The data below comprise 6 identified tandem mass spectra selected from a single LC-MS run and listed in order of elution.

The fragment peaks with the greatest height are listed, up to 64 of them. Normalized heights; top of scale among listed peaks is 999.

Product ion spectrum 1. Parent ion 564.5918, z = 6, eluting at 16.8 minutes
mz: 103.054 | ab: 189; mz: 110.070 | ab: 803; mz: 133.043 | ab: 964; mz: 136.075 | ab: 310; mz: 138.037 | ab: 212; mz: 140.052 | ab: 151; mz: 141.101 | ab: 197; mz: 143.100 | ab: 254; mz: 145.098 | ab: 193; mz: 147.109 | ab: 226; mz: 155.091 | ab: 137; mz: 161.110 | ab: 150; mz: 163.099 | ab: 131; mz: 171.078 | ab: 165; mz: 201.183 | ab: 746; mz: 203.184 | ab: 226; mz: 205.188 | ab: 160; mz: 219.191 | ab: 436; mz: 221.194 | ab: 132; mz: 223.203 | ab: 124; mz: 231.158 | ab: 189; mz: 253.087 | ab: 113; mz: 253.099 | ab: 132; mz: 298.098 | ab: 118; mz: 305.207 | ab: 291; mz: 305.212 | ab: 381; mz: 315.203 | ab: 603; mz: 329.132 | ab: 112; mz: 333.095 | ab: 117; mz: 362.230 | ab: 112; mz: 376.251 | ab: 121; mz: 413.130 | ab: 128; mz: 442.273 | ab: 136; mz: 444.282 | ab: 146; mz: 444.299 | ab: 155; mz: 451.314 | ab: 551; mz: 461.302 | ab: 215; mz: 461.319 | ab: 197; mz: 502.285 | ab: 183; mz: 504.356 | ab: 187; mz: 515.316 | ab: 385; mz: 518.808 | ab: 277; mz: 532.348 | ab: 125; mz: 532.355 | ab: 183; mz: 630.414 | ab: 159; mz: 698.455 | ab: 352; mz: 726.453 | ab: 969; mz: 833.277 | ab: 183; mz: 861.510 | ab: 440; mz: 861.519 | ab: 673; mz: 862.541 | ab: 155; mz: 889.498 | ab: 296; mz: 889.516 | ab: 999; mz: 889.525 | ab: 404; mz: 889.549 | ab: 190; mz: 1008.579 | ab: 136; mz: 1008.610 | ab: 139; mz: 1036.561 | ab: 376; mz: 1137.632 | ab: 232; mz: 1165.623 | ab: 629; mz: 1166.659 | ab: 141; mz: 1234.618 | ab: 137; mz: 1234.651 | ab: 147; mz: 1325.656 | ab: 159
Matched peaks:
451.314  y(1)
231.158  b(1) 2+
532.348  b(2)
315.203  b(3) 2+
726.453  b(4)
889.516  b(5)
1165.623  b(7)
1325.656  b(8)
515.316  b(2)-NH3
504.356  a(2)
698.455  a(4)
861.519  a(5)
1137.632  a(7)
110.070  immonium H
133.043  immonium C(cam)
136.075  immonium Y
305.212  intact tag
Peptide: (itraq8)-RAPPYFEC(cam)TC(cam)GDTFDHC(cam)PAAC(cam)NK(itraq8) (very likely)
Cleavages seen: 8 of 22 | Protein match: Bowman-Birk type proteinase inhibitor B-II (P01067)

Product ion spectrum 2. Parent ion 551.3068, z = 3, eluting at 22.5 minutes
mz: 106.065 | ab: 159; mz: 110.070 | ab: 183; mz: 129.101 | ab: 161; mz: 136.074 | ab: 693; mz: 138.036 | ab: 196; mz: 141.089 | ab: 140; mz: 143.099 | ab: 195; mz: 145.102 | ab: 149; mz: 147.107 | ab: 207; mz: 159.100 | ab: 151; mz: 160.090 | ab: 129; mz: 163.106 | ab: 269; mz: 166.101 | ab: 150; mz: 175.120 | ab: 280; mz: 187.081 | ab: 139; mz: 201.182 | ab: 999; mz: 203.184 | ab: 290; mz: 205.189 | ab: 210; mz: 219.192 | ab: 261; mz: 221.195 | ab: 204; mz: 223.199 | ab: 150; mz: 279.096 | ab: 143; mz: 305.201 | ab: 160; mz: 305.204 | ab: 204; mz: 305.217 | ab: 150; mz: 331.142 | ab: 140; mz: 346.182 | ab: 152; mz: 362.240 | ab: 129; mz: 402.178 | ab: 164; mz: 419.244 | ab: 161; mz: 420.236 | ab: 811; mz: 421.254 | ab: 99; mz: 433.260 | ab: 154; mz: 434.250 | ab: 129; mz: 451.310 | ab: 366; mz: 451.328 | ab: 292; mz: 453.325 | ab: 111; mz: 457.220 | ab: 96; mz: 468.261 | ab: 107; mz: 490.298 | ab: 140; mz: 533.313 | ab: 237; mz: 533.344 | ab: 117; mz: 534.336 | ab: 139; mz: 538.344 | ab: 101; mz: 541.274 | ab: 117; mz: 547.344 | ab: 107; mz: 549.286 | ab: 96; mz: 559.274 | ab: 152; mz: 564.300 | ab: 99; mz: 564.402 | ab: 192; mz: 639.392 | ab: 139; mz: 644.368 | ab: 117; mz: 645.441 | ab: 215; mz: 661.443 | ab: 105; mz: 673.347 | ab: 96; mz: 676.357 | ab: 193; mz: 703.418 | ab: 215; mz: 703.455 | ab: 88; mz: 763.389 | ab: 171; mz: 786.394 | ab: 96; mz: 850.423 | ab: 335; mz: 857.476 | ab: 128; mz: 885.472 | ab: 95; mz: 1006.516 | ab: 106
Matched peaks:
175.120  y(1)
490.298  y(4)
676.357  y(6)
763.389  y(7)
850.423  y(8)
1006.516  y(10)
420.236  b(1)
533.313  b(2)
703.418  b(4)
Peptide: (itraq8)-DILGVSSGETTLR (near certain)
Cleavages seen: 9 of 12 | Protein match: C2 domain-containing protein (Ahy_B04g069689, A0A444ZDA9)

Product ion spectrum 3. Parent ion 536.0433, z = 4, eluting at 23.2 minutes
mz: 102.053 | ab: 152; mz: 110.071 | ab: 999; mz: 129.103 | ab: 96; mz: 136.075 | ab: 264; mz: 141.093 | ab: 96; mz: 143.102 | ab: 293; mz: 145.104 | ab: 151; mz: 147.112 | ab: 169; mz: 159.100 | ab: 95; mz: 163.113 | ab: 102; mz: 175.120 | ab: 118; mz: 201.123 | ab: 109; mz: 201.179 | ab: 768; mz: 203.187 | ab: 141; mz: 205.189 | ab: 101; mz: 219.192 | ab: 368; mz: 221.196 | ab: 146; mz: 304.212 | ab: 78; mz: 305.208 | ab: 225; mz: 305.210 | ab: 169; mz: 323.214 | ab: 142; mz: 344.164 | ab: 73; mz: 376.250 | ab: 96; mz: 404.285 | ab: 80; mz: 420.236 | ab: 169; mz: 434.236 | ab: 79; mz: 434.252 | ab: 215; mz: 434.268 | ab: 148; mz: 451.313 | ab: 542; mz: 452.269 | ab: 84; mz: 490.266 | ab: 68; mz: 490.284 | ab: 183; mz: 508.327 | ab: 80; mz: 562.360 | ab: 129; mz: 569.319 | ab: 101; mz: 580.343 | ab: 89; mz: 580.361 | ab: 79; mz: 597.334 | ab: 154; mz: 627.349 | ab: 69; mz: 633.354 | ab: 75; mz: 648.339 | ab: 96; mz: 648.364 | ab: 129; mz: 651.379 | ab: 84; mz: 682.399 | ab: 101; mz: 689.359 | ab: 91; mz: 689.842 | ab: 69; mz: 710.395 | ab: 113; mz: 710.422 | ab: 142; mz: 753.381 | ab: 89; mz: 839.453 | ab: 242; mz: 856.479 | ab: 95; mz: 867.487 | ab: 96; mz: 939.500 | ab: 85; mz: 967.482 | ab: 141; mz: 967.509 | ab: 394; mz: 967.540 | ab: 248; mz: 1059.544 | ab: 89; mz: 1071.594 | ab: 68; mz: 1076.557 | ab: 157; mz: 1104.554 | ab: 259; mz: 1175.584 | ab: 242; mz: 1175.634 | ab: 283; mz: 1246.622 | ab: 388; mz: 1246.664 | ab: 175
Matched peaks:
451.313  y(1)
580.361  y(2)
434.252  b(1)
710.395  b(3)
839.453  b(4)
967.509  b(5)
1104.554  b(6)
1175.584  b(7)
1246.622  b(8)
562.360  y(2)-H2O
569.319  a(2)
682.399  a(3)
939.500  a(5)
1076.557  a(6)
102.053  immonium E
110.071  immonium H
136.075  immonium Y
305.210  intact tag
Peptide: (itraq8)-EYLEQHAAMLAEK(itraq8) (near certain)
Cleavages seen: 9 of 12

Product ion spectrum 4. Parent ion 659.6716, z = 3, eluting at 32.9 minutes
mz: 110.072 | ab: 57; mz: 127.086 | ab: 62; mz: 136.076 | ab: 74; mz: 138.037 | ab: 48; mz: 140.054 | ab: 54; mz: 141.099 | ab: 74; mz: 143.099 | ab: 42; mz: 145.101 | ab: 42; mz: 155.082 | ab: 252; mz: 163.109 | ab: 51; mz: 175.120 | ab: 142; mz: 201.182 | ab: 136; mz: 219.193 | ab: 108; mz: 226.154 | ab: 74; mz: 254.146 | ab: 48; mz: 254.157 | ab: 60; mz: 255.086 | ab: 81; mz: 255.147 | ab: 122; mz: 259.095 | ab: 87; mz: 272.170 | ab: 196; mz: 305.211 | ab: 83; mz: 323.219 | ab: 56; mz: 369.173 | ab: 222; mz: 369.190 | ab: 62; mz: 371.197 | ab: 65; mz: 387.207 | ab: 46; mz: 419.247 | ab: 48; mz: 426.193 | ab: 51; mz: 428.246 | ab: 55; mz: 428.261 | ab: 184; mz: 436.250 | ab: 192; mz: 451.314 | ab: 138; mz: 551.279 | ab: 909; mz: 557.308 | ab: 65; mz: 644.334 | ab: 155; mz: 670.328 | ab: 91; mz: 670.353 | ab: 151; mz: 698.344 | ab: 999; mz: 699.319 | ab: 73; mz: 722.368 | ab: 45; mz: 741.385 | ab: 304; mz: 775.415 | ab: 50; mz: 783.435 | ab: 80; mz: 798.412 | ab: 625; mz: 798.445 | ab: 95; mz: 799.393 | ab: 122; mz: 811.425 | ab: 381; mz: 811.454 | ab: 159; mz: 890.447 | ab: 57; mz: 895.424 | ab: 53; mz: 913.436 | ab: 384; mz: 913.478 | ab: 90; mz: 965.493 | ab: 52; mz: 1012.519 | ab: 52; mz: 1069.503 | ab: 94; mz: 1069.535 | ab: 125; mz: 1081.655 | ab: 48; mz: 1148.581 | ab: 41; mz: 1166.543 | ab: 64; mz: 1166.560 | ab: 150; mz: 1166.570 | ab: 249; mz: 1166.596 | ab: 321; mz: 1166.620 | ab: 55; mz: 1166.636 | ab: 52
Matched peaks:
175.120  y(1)
272.170  y(2)
428.261  y(4)
557.308  y(5)
644.334  y(6)
741.385  y(7)
371.197  y(7) 2+
798.412  y(8)
913.436  y(9)
1012.519  y(10)
1069.535  y(11)
1166.570  y(12)
436.250  b(1)
551.279  b(2)
698.344  b(3)
811.425  b(4)
965.493  b(6)
255.147  y(2)-NH3
895.424  y(9)-H2O
1148.581  y(12)-H2O
670.353  a(3)
783.435  a(4)
127.086  internal PG-CO
155.082  internal PG
369.173  internal PGVD
305.211  intact tag
Peptide: (itraq8)-MDFIPGVDGPSEGVPR (near certain)
Cleavages seen: 14 of 15 | Protein match: UDP-glucuronate decarboxylase (Ahy_A03g016988, A0A445E4X9)

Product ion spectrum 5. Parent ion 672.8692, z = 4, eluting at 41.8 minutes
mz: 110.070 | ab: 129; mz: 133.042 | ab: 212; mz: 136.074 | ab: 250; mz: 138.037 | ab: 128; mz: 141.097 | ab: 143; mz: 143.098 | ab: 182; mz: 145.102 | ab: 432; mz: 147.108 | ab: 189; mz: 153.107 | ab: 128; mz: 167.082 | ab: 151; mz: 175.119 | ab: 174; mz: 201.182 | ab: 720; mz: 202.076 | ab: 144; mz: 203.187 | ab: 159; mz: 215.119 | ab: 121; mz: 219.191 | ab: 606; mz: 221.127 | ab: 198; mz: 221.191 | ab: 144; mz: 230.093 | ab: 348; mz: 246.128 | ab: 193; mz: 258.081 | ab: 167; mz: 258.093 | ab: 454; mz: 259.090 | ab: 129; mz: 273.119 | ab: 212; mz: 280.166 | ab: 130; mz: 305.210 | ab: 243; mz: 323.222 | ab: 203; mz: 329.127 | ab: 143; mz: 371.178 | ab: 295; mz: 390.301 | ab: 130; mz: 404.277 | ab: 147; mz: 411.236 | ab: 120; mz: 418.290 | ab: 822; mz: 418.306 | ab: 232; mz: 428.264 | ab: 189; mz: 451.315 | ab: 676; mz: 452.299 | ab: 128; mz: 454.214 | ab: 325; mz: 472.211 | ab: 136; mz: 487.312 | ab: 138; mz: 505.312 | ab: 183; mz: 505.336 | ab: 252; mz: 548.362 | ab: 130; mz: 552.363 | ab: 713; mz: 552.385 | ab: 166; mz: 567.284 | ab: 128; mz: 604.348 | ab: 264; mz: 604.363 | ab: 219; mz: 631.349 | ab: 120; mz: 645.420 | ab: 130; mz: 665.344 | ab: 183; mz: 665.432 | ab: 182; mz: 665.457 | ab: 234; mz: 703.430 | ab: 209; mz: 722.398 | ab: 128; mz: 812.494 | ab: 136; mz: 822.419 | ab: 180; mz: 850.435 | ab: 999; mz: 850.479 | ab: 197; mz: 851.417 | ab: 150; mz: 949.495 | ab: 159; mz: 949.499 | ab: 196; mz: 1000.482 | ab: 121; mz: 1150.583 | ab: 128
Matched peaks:
451.315  y(1)
552.363  y(2)
665.457  y(3)
418.290  b(1)
505.336  b(2)
665.344  b(3)
850.435  b(5)
949.499  b(6)
1150.583  b(8)
505.312  y(6)-NH3 2+
487.312  b(2)-H2O
390.301  a(1)
273.119  internal NSA
329.127  internal APC(cam)
133.042  immonium C(cam)
305.210  intact tag
Peptide: (itraq8)-LSC(cam)GQVNSALAPC(cam)ITFLTK(itraq8) (very likely)
Cleavages seen: 9 of 18 | Protein match: Non-specific lipid-transfer protein (B6CG41)

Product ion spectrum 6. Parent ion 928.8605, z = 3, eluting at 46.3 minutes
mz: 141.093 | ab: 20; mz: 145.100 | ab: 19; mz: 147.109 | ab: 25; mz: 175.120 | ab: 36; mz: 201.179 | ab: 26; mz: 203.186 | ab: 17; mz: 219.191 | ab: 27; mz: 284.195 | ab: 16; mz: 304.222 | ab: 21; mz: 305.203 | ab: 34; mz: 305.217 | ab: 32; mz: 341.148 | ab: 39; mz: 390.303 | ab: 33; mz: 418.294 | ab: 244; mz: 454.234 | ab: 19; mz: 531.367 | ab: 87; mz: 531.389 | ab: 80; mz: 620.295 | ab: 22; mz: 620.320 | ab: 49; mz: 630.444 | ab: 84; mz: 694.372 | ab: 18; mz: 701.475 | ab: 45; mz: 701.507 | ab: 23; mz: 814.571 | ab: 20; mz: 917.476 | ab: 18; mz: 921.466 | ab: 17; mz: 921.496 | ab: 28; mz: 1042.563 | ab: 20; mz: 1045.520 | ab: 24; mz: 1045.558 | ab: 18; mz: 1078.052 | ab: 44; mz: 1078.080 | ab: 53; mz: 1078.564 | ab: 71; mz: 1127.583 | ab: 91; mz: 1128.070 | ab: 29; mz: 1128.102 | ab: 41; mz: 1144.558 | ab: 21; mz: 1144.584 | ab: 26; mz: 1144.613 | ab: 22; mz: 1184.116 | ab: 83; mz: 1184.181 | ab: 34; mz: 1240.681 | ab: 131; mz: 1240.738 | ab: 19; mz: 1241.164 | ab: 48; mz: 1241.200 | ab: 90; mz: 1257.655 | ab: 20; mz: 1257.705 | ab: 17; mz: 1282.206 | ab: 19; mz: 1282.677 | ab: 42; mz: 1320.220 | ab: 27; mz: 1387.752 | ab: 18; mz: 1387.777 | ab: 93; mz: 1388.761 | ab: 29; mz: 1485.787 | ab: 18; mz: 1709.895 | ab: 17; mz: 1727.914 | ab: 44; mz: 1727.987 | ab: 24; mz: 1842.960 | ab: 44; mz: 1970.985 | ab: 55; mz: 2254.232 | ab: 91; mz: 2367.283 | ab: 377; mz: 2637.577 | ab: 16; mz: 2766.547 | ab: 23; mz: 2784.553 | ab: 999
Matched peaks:
175.120  y(1)
620.320  y(5)
1387.777  y(12)
1727.914  y(15)
921.496  y(16) 2+
1970.985  y(17)
1042.563  y(18) 2+
1078.080  y(19) 2+
2254.232  y(20)
1127.583  y(20) 2+
2367.283  y(21)
418.294  b(1)
531.389  b(2)
630.444  b(3)
701.475  b(4)
814.571  b(5)
917.476  y(8)-NH3
1045.520  y(9)-NH3
1144.584  y(10)-NH3
1257.655  y(11)-NH3
1485.787  y(13)-NH3
1709.895  y(15)-H2O
390.303  a(1)
2784.553  parent
284.195  internal IVA
341.148  internal ENP
454.234  internal IENP
Peptide: (itraq8)-IIVAIENPQDIIVQSARPYGQR (very likely)
Cleavages seen: 10 of 21

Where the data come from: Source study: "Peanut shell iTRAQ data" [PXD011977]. This sample is of Arachis hypogaea origin. Conditions of this sample: run type: fraction series; material: shell; extract: high-pH reversed-phase peptide fraction; itraq channels: mixed treatment conditions. Enzyme: trypsin. Spectra from TripleTOF 5600.